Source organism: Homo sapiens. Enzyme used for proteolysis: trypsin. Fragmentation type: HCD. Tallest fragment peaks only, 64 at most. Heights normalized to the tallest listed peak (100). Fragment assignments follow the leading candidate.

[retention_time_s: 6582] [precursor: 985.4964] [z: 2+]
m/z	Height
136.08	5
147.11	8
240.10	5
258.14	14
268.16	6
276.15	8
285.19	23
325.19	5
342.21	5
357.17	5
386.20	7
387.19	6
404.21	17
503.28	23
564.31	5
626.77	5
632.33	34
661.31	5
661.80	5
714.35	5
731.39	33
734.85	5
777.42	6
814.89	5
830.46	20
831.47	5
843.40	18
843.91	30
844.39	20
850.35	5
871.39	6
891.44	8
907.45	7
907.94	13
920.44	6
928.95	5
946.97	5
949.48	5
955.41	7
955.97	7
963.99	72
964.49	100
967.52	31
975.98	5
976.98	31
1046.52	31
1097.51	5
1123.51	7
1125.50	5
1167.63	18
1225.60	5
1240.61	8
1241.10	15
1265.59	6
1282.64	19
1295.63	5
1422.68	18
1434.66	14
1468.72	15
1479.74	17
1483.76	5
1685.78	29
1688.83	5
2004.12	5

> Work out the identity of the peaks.
  147.11 y(1)
  258.14 y(2)-H2O
  268.16 b(2)-NH3
  276.15 y(2)
  285.19 b(2)
  325.19 b(3)-NH3
  342.21 b(3)
  357.17 internal EVQ
  386.20 y(3)-H2O
  387.19 y(3)-NH3
  404.21 y(3)
  503.28 y(4)
  632.33 y(5)
  661.31 b(11)-NH3++
  714.35 y(6)-NH3
  731.39 y(6)
  814.89 y(13)++
  830.46 y(7)
  843.40 y(14)++
  843.91 y(14)++ 13C
  907.45 y(15)++
  907.94 y(15)++ 13C
  967.52 y(8)
  976.98 precursor-NH3++
  1123.51 b(9)-NH3
  1167.63 y(10)
  1468.72 y(12)
  1685.78 y(14)

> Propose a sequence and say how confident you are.
1. [+43.0058]-IKGC[+57.0215]WDSIHVVEVQEK (firm)

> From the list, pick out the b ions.
b2 and b3.